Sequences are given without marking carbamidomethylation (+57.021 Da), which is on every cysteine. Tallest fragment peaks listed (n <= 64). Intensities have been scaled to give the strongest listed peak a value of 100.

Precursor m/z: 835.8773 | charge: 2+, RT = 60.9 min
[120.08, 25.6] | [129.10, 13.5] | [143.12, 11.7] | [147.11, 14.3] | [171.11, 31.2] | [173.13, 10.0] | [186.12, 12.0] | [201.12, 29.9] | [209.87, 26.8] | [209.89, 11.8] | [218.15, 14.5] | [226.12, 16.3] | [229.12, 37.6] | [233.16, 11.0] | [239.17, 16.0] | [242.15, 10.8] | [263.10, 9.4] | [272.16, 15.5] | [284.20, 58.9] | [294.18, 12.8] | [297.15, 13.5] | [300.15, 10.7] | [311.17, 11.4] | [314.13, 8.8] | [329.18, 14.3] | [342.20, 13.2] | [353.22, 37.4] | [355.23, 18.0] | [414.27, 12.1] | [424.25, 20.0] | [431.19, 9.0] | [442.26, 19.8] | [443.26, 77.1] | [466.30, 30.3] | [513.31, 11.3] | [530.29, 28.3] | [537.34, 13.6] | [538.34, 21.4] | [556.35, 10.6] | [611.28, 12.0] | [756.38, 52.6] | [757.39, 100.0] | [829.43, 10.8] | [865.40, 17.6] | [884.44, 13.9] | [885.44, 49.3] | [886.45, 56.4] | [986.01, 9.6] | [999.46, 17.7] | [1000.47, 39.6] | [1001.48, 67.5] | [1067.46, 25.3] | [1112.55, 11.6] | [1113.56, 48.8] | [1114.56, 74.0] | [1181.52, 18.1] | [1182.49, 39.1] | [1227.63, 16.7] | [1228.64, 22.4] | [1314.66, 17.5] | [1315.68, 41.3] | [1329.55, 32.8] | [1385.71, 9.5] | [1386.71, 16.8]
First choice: IDIFDSDGNGEVDFK
Probability correct: 99%
Elemental formula: C73H107N17O28
Precursor mass error: -4.2 ppm
Matched intensity: 16%
Bond coverage: 7 of 14
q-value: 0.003
Specificity: one end was not made by the enzyme
Residues the ladder does not order: I1-D2, S6-D7, G8-D13
Peaks accounted for:
* 120.08 = imm(F)
* 129.10 = y1-18
* 147.11 = y1
* 201.12 = a2
* 229.12 = b2
* 294.18 = y2
* 342.20 = b3
* 865.40 = y8
* 1067.46 = y10
* 1182.49 = y11
* 1329.55 = y12

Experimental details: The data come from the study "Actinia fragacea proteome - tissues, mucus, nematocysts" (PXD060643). The origin of the sample is Actinia fragacea. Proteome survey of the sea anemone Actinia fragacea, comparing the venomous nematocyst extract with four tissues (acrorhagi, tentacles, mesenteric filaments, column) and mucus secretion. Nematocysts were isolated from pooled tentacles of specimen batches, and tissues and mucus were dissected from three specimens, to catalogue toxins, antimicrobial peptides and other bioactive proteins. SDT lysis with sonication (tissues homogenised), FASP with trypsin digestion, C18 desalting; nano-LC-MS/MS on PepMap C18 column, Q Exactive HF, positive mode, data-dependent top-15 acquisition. The digesting enzyme was trypsin. Note that the data were acquired on Q Exactive HF with HCD fragmentation.